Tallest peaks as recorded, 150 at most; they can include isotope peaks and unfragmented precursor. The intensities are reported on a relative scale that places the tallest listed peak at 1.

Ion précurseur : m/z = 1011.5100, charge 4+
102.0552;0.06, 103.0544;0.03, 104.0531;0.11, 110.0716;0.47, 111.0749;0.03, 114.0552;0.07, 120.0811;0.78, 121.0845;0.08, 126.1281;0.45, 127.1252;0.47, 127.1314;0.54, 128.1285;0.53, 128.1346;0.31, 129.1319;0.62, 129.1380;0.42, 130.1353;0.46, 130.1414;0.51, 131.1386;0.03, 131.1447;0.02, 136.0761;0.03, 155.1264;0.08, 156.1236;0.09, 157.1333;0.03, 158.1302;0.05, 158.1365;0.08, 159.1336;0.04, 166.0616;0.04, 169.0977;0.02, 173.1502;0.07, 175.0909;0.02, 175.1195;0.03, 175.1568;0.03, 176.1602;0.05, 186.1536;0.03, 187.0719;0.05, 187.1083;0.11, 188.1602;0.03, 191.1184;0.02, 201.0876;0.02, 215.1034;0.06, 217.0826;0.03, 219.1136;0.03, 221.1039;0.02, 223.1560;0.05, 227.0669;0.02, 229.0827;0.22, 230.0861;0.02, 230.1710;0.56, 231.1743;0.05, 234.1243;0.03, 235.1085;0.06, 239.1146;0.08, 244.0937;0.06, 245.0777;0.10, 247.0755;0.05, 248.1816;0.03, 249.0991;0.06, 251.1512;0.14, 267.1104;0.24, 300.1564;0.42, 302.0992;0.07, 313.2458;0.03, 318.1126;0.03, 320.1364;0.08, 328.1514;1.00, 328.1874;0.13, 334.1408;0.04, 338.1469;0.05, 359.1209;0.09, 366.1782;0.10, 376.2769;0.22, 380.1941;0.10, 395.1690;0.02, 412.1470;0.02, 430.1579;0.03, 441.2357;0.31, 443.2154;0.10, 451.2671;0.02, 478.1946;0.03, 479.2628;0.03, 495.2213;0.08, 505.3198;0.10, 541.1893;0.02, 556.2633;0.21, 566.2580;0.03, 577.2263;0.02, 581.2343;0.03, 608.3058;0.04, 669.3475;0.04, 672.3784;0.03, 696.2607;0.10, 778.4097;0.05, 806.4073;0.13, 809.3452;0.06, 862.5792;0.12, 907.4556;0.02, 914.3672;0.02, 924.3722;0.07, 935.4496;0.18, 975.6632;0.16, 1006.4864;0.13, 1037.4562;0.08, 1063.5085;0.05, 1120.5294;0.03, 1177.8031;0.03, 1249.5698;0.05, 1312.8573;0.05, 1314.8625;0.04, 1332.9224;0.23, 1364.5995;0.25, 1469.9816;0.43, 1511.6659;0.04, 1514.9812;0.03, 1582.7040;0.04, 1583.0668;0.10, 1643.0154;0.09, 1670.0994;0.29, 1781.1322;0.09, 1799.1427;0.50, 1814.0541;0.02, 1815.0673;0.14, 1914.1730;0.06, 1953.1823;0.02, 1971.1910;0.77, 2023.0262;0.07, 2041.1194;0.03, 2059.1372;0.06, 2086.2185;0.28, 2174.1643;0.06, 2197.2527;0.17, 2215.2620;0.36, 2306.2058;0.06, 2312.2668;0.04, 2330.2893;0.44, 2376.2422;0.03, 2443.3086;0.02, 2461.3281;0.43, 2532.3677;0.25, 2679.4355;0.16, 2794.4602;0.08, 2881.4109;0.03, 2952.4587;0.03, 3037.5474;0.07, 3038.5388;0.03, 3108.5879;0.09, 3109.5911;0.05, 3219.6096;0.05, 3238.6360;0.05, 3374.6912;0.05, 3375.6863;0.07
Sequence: [Acetyl]-ADVLDLHEAGGEDFAMDEDGDESIHK[TMT6plex]LK[TMT6plex]EK[TMT6plex]
How sure: near certain
Formula: C166[13C]12H279N40[15N]3O61S
Share of listed intensity explained: 88%
Cleavages seen: 29 of 29
From protein: RNA-binding protein 8A (RBM8A, Q9Y5S9)
Location: 2-31
Organism: Homo sapiens
Order taken from the database: none
Labelled peaks: [(376.2769, "y1"), (505.3198, "y2"), (862.5792, "y3"), (975.6632, "y4"), (1332.9224, "y5"), (1469.9816, "y6"), (1583.0668, "y7"), (1670.0994, "y8"), (1799.1427, "y9"), (1914.1730, "y10"), (1971.1910, "y11"), (2086.2185, "y12"), (2215.2620, "y13"), (2330.2893, "y14"), (2461.3281, "y15"), (2532.3677, "y16"), (2679.4355, "y17"), (2794.4602, "y18"), (3037.5474, "y21"), (3108.5879, "y22"), (3374.6912, "y24"), (114.0552, "b1"), (229.0827, "b2"), (328.1514, "b3"), (441.2357, "b4"), (556.2633, "b5"), (669.3475, "b6"), (806.4073, "b7"), (935.4496, "b8"), (1006.4864, "b9"), (1063.5085, "b10"), (1120.5294, "b11"), (1249.5698, "b12"), (1364.5995, "b13"), (1511.6659, "b14"), (1582.7040, "b15"), (1781.1322, "y9-H2O"), (1953.1823, "y11-H2O"), (2197.2527, "y13-H2O"), (2312.2668, "y14-H2O"), (2443.3086, "y15-H2O"), (3219.6096, "y23-H2O"), (201.0876, "a2"), (300.1564, "a3"), (778.4097, "a7"), (907.4556, "a8"), (187.0719, "internal GE"), (187.1083, "internal DV-CO"), (191.1184, "internal FA-CO"), (215.1034, "internal DV"), (217.0826, "internal ES"), (219.1136, "internal FA"), (223.1560, "internal LH-CO"), (227.0669, "internal ED-H2O"), (239.1146, "internal HE-CO"), (244.0937, "internal GGE"), (245.0777, "internal ED"), (247.0755, "internal MD"), (249.0991, "internal HE-H2O"), (251.1512, "internal LH"), (267.1104, "internal HE"), (302.0992, "internal GED"), (318.1126, "internal AMD"), (320.1364, "internal HEA-H2O"), (328.1874, "internal DVL"), (334.1408, "internal DFA"), (338.1469, "internal HEA"), (359.1209, "internal GGED"), (366.1782, "internal DLH"), (380.1941, "internal LHE"), (395.1690, "internal HEAG"), (443.2154, "internal DVLD"), (479.2628, "internal LDLH"), (495.2213, "internal DLHE"), (102.0552, "immonium E"), (104.0531, "immonium M"), (110.0716, "immonium H"), (120.0811, "immonium F"), (230.1710, "intact tag"), (126.1281, "reporter"), (127.1252, "reporter"), (127.1314, "reporter"), (128.1285, "reporter"), (128.1346, "reporter"), (129.1319, "reporter"), (129.1380, "reporter"), (130.1353, "reporter"), (130.1414, "reporter"), (131.1386, "reporter"), (131.1447, "reporter"), (111.0749, "immonium H M+1"), (121.0845, "immonium F M+1"), (230.0861, "b2 M+1"), (231.1743, "intact tag M+1"), (3038.5388, "y21 M+1"), (3109.5911, "y22 M+1"), (3375.6863, "y24 M+1")]

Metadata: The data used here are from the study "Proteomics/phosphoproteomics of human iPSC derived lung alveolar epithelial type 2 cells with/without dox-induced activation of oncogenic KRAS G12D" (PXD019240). The sample was obtained from Homo sapiens. Sample conditions: strain: iPSC line with NKX2-1 GFP and SFTPC tdTomato reporters; material: iPSC-derived alveolar epithelial type 2 cells; genotype: doxycycline-inducible KRAS G12D in AAVS1; extract: whole proteome; tmt mix: doxycycline vs vehicle. Protease used: trypsin. The measurements were made on Q Exactive HF-X. Charge deconvolution was applied to those fragments whose charge was readable.